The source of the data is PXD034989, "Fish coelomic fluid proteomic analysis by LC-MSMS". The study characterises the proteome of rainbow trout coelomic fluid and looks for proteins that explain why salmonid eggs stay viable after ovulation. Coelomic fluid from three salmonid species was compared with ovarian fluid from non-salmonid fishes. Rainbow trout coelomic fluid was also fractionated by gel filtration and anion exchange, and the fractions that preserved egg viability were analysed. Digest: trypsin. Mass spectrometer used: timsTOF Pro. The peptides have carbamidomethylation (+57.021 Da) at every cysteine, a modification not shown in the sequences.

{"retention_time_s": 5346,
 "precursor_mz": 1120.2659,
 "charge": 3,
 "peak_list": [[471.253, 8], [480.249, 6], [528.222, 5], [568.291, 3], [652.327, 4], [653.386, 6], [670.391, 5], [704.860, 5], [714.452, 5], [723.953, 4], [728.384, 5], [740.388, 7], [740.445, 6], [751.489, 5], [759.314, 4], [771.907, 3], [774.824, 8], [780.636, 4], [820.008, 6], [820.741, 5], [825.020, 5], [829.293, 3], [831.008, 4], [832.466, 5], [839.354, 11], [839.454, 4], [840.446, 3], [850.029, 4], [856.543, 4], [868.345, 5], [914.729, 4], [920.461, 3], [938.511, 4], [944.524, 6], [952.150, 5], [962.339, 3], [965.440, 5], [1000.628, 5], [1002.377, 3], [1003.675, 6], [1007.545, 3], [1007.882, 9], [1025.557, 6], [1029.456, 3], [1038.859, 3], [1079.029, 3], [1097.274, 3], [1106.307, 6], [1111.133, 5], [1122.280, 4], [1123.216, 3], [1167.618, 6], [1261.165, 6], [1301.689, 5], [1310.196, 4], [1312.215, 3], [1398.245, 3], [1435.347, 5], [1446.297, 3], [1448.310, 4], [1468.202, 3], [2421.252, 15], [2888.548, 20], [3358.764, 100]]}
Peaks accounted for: b4 = 471.253 | b5 = 568.291 | y7 = 714.452 | b7 = 740.388 | b8 = 839.454 | y15++ = 840.446 | b9 = 938.511 | b10-H2O = 1007.545 | b10 = 1025.557 | y21++ = 1167.618 | y24-NH3++ = 1301.689 | y24++ = 1310.196 | y22 = 2421.252 | y27 = 2888.548
Putative peptide: IVEEPTAVVSPEITTINLNDFTFNKPVATAK
Chance of being right: 90%
Modified residues: none
Theoretical neutral mass: 3357.7708 Da
Share of listed intensity explained: 22%